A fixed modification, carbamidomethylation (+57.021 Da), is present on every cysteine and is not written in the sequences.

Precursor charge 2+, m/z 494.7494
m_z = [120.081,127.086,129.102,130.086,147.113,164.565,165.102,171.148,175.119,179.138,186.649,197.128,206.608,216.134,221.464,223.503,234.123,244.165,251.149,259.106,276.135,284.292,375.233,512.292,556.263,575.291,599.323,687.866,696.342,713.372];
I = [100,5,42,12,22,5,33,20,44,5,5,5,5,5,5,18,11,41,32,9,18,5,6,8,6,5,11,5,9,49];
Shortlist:
1. FQNSHSLR	firm
PTMs: none
Calculated mass: 987.4886 Da
Intensity explained: 46%
Backbone bonds with an ion: 5 of 7
Protein match: MKIAA0218 protein (Tatdn2, Q571H2)
Location: 477-484
Observed mass: 987.484 Da
Order taken from the database: F1-Q2, S6-L7
Assigned peaks:
| m/z | ion |
|---|---|
| 120.081 | imm. F |
| 175.119 | y1 |
| 259.106 | b2-NH3 |
| 276.135 | b2 |
| 375.233 | y3 |
| 512.292 | y4 |
| 599.323 | y5 |
| 696.342 | y6-NH3 |
| 713.372 | y6 |

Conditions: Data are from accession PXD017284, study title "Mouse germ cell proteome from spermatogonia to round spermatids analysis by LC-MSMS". In terms of species, the sample is from Mus musculus. The protease here was trypsin. Which instrument and fragmentation? Q Exactive HF and HCD.